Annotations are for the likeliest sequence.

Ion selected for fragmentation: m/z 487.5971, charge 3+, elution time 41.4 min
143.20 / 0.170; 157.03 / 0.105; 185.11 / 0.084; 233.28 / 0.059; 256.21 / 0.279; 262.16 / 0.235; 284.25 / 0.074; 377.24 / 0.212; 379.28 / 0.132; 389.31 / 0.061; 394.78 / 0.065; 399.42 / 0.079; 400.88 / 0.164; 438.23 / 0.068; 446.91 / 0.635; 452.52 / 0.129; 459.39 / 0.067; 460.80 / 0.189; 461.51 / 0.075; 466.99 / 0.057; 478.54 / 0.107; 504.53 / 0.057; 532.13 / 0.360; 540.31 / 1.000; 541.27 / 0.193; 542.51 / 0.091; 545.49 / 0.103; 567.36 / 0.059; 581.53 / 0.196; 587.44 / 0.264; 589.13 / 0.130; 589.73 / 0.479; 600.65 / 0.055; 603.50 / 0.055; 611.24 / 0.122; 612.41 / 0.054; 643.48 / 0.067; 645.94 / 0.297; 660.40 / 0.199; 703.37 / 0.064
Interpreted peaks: 389.31 -> y4 | 603.50 -> y6 | 532.13 -> y10++ | 589.73 -> y11++ | 645.94 -> y12++ | 284.25 -> b2 | 567.36 -> b5 | 143.20 -> a1 | 256.21 -> a2
Hits:
- [+57.0215]-ILDPAYQVDKGGK	80%
- anything else	20%

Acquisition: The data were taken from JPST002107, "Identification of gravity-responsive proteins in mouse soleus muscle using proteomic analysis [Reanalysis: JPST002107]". Organism(s): Mus musculus. Recorded for this sample: strain: C57BL/6J; material: soleus muscle; treatment: spaceflight. Proteins were proteolysed with trypsin. Acquisition was done on LTQ Orbitrap Elite. Fragment masses are of low resolution, good to about 0.5 m/z.